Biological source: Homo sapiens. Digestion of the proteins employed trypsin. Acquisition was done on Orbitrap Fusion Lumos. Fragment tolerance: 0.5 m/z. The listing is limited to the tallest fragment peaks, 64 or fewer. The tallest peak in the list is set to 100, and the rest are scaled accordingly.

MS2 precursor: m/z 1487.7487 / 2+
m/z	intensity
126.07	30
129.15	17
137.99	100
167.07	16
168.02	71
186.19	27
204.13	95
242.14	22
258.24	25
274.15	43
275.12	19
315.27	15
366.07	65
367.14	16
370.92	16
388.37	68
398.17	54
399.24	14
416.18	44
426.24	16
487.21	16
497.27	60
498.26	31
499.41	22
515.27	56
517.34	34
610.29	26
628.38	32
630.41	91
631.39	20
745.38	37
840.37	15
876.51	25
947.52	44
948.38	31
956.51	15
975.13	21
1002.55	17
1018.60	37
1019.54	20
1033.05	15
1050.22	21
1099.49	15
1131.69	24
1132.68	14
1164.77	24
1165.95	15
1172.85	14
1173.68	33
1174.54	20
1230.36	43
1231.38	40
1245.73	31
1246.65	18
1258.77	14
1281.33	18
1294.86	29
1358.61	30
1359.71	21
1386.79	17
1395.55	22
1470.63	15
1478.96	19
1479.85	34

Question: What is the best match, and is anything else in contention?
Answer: ADQTVLTEDEKKELENLAAMDLELQK
Probability: 99%

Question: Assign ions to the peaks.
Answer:
mz,ion
630.41,y5
388.37,y3
497.27,b5-H2O
515.27,b5
398.17,b4-H2O
947.52,y8
416.18,b4
745.38,y6
1018.60,y9
517.34,y4
628.38,b6
948.38,y8 iso1
1245.73,y11
1358.61,b12
610.29,b6-H2O
258.24,y2-NH3
876.51,y7
1131.69,y10
1050.22,b19++ or y18-H2O++
1359.71,b12 iso1
631.39,y5 iso1
1019.54,y9 iso1
1478.96,prec-H2O++
1246.65,y11 iso1
129.15,y1-H2O
487.21,a5
840.37,b8-H2O
1470.63,b13-NH3
956.51,b9-NH3
315.27,b3
1132.68,y10 iso1

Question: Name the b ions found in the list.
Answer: b3, b4, b5, b6 and b12.